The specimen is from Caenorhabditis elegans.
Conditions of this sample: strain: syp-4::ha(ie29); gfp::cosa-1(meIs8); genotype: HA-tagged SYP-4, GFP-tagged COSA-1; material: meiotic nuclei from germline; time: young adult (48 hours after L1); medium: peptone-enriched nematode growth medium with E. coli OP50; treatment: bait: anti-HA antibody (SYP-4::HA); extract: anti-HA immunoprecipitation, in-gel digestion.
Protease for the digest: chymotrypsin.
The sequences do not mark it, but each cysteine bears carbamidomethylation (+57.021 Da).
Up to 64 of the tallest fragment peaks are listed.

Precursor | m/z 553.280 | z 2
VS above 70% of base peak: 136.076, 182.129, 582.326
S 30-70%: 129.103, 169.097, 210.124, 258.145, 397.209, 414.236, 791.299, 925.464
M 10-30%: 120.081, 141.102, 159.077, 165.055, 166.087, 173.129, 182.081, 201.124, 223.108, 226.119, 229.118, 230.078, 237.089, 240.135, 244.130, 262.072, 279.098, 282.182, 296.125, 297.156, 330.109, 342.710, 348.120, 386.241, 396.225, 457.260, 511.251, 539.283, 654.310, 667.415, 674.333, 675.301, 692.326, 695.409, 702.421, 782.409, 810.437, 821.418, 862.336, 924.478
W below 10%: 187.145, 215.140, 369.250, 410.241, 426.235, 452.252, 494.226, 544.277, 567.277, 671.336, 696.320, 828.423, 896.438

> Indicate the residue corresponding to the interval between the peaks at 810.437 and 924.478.
Gap: 114.041 | Match: asparagine (N) | Residue mass: 114.043

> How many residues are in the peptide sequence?
Number of residues: 10.

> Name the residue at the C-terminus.
The residue is tyrosine (Y).

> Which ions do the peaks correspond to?
182.08 (y1), 296.13 (y2), 692.33 (y6), 258.15 (b2), 414.24 (b4), 582.33 (b6), 695.41 (b7), 810.44 (b8), 924.48 (b9), 279.10 (y2-NH3), 675.30 (y6-NH3), 240.14 (b2-H2O), 297.16 (b3-H2O), 396.23 (b4-H2O), 397.21 (b4-NH3), 386.24 (a4), 667.42 (a7), 544.28 (precursor-H2O^2+), 282.18 (int. PAL), 511.25 (int. PALDN), 136.08 (Imm-Y)

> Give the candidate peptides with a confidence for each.
KEGVPALDNY
Probability correct: 99%

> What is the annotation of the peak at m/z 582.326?
For m/z 582.326, the assignment is b6: the first 6 residues (KEGVPA), charge 1+.

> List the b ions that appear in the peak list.
b2, b4, b6, b7, b8 and b9.

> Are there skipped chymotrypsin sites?
Cleavage was missed after L7, for a total of 1.

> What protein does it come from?
Elongation factor 2 (eef-2, P29691), residues 839 to 848.